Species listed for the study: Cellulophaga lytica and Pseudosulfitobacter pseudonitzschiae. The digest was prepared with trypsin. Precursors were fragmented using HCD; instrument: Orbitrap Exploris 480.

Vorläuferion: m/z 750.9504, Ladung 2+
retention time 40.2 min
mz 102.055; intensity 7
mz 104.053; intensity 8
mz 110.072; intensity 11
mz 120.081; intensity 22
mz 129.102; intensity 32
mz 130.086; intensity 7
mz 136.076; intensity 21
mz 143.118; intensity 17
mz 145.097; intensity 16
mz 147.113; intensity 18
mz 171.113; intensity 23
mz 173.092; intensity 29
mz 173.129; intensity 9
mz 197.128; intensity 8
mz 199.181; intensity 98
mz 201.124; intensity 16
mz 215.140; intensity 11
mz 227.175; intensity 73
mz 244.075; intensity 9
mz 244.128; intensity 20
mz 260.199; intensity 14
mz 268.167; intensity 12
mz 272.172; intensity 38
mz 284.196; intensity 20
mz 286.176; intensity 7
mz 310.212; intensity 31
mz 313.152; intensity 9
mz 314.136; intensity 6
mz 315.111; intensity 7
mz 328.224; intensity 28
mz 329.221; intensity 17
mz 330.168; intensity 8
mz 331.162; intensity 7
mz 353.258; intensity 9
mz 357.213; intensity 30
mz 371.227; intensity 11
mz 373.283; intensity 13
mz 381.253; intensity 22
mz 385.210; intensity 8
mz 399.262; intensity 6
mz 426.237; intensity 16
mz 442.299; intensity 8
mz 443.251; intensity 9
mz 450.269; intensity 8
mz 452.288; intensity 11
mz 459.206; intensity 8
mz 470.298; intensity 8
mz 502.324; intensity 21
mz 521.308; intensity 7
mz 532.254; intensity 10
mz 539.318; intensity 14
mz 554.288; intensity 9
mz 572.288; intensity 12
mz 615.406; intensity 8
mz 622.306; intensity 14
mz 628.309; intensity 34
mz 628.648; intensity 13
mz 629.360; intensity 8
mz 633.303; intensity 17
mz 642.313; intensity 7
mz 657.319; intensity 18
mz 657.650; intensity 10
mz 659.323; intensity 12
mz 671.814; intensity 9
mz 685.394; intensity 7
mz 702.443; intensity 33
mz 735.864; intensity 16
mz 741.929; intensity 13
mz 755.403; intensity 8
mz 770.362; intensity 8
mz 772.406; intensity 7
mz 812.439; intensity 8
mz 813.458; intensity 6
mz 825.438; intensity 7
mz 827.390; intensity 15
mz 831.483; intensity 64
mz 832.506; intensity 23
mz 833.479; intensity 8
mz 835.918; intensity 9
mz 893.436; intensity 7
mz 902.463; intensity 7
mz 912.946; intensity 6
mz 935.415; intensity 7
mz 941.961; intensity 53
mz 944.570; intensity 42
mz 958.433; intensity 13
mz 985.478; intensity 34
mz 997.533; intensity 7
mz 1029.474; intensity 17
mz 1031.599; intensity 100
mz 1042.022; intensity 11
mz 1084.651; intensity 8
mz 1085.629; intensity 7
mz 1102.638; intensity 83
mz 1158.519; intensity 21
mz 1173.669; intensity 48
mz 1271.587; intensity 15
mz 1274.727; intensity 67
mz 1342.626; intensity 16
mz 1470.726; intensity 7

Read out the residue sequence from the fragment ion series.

Taking the precursor at m/z 750.9504 with its charge of 2+, we get a neutral mass of 1499.886 Da.

The y series is read from the C-terminus and starts from water plus a proton (19.018):
y1 147.113: +128.095 = K
y2 260.199: +113.086 = L/I
y3 373.283: +113.084 = L/I
y4 502.324: +129.041 = E
y5 615.406: +113.082 = L/I
y6 702.443: +87.037 = S
y7 831.483: +129.040 = E
y8 944.570: +113.087 = L/I
y9 1031.599: +87.029 = S
y10 1102.638: +71.039 = A
y11 1173.669: +71.031 = A
y12 1274.727: +101.058 = T
From the final y ion to the whole peptide (MH+): 226.17 = perhaps L/I + L/I

b series (read from the N-terminus; start 1.007, a proton):
b2 227.175: +226.168 = perhaps L/I + L/I
b3 328.224: +101.049 = T
b4 399.262: +71.038 = A
b5 470.298: +71.036 = A

Together the steps give {226.168}TAASLESLELLK, with each open stretch written as its mass. Any L could be I.

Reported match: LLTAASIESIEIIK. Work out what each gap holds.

LL weighs 226.168, for the gap of 226.168.
The whole peptide comes to 1499.881 Da, against 1499.886 measured.

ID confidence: 99%
Identified fragments: {"1031.60": "y9", "199.18": "a2", "1102.64": "y10", "227.18": "b2", "1274.73": "y12", "831.48": "y7", "1173.67": "y11", "944.57": "y8", "702.44": "y6", "129.10": "y1-H2O", "310.21": "b3-H2O", "357.21": "internal LTAA", "173.09": "internal TA", "328.22": "b3", "381.25": "b4-H2O", "502.32": "y4", "244.13": "internal TAA", "147.11": "y1", "145.10": "internal TA-CO", "201.12": "internal SI", "260.20": "y2", "539.32": "b6-H2O", "373.28": "y3", "268.17": "internal LTA-H2O", "215.14": "internal LT", "452.29": "b5-H2O", "443.25": "internal IESI", "173.13": "internal SI-CO", "330.17": "internal SIE", "459.21": "internal ESIE", "470.30": "b5", "615.41": "y5", "629.36": "y12-NH3^2", "197.13": "internal LT-H2O", "331.16": "internal TAAS", "685.39": "y13-H2O^2", "286.18": "internal LTA", "102.06": "immonium E", "130.09": "y1-NH3", "399.26": "b4"}
Probable co-eluting peptide: GLLSPDTVKALEAMGHTMEPR (3+, m/z 751.72): b2 171.11, y2 272.17, b3 284.20, b4 371.23, y4 532.25, y5 633.30, y6 770.36, y7 827.39, y11 1271.59, y12 1342.63, y13 1470.73